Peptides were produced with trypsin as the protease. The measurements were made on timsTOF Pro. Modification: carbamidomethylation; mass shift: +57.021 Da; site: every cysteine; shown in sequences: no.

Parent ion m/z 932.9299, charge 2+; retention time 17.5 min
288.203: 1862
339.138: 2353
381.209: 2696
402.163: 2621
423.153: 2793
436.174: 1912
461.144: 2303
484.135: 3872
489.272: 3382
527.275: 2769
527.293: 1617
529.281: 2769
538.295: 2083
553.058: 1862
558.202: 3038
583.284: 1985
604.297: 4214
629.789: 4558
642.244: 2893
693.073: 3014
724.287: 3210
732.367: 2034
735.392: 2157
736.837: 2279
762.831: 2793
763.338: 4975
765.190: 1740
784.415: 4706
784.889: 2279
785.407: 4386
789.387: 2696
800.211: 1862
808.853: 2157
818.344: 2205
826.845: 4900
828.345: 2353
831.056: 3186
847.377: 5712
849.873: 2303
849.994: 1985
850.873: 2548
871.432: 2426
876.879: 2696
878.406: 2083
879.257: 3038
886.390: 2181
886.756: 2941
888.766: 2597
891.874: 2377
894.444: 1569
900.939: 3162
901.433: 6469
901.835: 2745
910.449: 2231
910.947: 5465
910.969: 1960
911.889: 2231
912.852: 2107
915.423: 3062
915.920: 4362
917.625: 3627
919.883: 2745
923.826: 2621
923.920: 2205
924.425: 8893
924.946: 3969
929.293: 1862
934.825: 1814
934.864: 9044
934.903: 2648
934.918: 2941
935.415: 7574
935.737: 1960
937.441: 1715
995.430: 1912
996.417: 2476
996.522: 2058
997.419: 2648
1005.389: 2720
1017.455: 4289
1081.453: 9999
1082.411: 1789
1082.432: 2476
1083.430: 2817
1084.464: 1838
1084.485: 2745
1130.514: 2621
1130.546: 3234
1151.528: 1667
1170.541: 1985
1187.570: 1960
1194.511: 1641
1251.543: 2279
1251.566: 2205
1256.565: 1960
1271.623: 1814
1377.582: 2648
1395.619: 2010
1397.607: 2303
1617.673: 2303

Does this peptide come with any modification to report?
Yes, the peptide bears oxidation on M10.

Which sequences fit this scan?
- LVEQGSGLSM(+15.99)DQDSNIR (prob. 0.99)

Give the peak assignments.
288.203 y2+ | 489.272 y4+ | 527.275 b5+ | 604.297 y5+ | 732.367 y6+ | 784.415 b8+ | 818.344 y15-NH3++ | 826.845 y15++ | 847.377 y7+ | 871.432 b9+ | 900.939 prec-CH4SO++ | 901.433 prec-CH4SO++ 13C | 923.920 prec-H2O++ | 924.425 prec-NH3++ | 1017.455 y9-CH4SO+ | 1081.453 y9+ | 1251.566 y11+ | 1377.582 y13-H2O+ | 1395.619 y13+

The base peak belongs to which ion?
Identity of m/z 1081.453: y9+ - the last 9 residues (SMDQDSNIR), charge 1+.

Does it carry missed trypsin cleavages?
No missed cleavages.

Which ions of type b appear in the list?
b5, b8 and b9.